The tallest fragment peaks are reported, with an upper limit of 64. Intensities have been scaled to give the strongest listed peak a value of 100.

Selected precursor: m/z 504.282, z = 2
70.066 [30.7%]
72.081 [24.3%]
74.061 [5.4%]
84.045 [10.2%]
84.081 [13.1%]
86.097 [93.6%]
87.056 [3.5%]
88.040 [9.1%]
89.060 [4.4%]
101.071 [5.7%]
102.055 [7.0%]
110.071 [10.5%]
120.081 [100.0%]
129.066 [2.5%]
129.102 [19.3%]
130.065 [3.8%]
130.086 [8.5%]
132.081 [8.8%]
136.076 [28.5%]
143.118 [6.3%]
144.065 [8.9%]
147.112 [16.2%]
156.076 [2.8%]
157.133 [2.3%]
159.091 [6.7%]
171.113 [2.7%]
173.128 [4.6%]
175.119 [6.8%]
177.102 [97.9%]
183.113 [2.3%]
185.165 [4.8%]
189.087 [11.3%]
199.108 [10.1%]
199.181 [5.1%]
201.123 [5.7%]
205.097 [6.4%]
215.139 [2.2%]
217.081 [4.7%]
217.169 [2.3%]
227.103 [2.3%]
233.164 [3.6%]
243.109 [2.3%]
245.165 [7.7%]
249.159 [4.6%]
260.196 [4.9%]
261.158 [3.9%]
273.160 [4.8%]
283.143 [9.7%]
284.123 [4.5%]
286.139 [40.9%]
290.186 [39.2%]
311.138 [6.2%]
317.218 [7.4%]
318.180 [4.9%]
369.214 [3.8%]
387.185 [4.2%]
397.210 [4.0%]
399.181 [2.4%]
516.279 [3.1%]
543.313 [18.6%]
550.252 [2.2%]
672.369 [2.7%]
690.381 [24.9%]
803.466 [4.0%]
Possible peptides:
1) [+57.0215]-FLFPEGIK - 85%
Elemental formula: C50H74N10O12 | Bonds covered: 6 of 7 | Stretches of unproven order: P4-E5
Marked peaks:
120.081	imm F
177.102	a1
86.097	imm L/I
290.186	a2
70.066	imm P
690.381	y6
129.102	y1-H2O
543.313	y5
147.112	y1
84.081	imm K-NH3
84.045	imm E-H2O
199.108	internal-PE-CO
130.086	y1-NH3
317.218	y3
102.055	imm E
205.097	b1
143.118	internal-GI-CO
260.196	y2
318.180	b2
284.123	internal-PEG
397.210	internal-PEGI
803.466	y7
261.158	internal-LF
233.164	internal-LF-CO
672.369	y6-H2O
171.113	internal-GI
227.103	internal-PE

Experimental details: Origin (species): Mus musculus. Experimental condition: strain: NOD; material: pancreatic islets. Digest: trypsin. These spectra were measured on timsTOF. The peak lists were processed by MaxQuant, which moves fragments of known charge to their 1+ m/z.